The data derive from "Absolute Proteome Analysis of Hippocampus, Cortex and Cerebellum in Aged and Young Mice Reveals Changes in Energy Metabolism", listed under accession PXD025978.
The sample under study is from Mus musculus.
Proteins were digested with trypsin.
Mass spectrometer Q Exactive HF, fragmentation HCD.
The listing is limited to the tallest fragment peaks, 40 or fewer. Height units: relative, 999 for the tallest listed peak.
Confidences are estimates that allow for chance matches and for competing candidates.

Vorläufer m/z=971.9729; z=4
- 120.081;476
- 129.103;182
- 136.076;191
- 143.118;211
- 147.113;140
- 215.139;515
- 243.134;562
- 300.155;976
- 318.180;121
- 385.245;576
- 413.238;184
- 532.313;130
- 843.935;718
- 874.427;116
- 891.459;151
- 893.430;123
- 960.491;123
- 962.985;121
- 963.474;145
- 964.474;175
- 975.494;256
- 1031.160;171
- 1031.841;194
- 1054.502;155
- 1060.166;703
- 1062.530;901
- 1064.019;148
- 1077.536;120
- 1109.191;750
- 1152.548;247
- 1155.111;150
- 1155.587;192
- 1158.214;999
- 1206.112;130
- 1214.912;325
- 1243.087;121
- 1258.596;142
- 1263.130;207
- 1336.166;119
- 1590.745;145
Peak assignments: 147.113 (y(1) +K) | 843.935 (y(14)++) | 1062.530 (y(18)++) | 1336.166 (y(23)++) | 1031.160 (y(27)+++) | 1060.166 (y(28)+++ +S) | 1109.191 (y(29)+++ +F) | 1158.214 (y(30)+++ +F) | 1214.912 (y(32)+++ +GI) | 243.134 (b(2) +LE) | 300.155 (b(3) +G) | 413.238 (b(4) +I) | 129.103 (y(1)-H2O) | 215.139 (a(2)) | 385.245 (a(4)) | 318.180 (int GIF) | 120.081 (Imm-F) | 136.076 (Imm-Y)
Hits:
#1 LEGIFFSCSTEFNTGKPPQDSPYGRYRFEIAAEK | 90%
Precursor error: +2.8 ppm
Intensity explained: 71%
Cleavages seen: 10 of 33
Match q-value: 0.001
Taxon: Mus musculus
Measured neutral mass: 3883.862 Da